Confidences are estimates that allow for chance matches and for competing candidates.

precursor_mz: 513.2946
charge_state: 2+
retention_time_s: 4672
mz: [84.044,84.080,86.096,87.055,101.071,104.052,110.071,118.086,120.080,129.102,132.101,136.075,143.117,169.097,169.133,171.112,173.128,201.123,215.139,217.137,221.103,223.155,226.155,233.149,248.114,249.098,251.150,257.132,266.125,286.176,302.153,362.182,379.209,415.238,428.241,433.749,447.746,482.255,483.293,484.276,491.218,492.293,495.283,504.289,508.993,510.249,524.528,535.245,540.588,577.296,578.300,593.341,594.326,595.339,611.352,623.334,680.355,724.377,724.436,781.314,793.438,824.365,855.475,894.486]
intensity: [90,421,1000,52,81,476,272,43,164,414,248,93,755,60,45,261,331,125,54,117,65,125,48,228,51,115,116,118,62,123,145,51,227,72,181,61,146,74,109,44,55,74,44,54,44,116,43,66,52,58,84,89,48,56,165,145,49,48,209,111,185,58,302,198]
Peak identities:
  132.101 y1 +L
  233.149 y2 +T
  483.293 y4 +HI
  611.352 y5 +Q
  724.436 y6 +L
  855.475 y7 +M
  428.241 y7^2
  171.112 b2 +GL
  302.153 b3 +M
  415.238 b4 +L
  680.355 b6 +QH
  793.438 b7 +I
  894.486 b8 +T
  447.746 b8^2
  215.139 y2-H2O
  593.341 y5-H2O
  594.326 y5-NH3
  143.117 a2
  504.289 parent-H2O^2
  223.155 internal HI-CO
  251.150 internal HI
  266.125 internal QH
  379.209 internal LQH
  492.293 internal LQHI
  510.249 internal MLQH
  84.044 imm(Q-NH3)
  86.096 imm(L/I)
  101.071 imm(Q)
  104.052 imm(M)
  110.071 imm(H)
Peptide call: GLMLQHITL
Confidence: high
Competing matches: none
Elemental formula: C46H80N12O12S | Theoretical neutral mass: 1024.5739 Da | Error: +0.7 ppm | Matched intensity: 64% | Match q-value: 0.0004 | From protein: Dihydroxyacetone phosphate acyltransferase (GNPAT, O15228) | Location: 467-475 | Species: Homo sapiens | Observed mass: 1024.575 Da | Stretches of unproven order: G1-L2

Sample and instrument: Derived from Homo sapiens. The sample: run type: fraction series; strain: SK-N-MC expressing HLA-A*02:01; material: cells; health: Ewing sarcoma; treatment: interferon gamma; dose: 100 IU/mL; time: 24 h; extract: HLA class I peptides (bb7.2 immunoprecipitation); fraction: 10. Digestion protocol: none (no protease). Mass spectrometer Orbitrap Fusion, fragmentation HCD.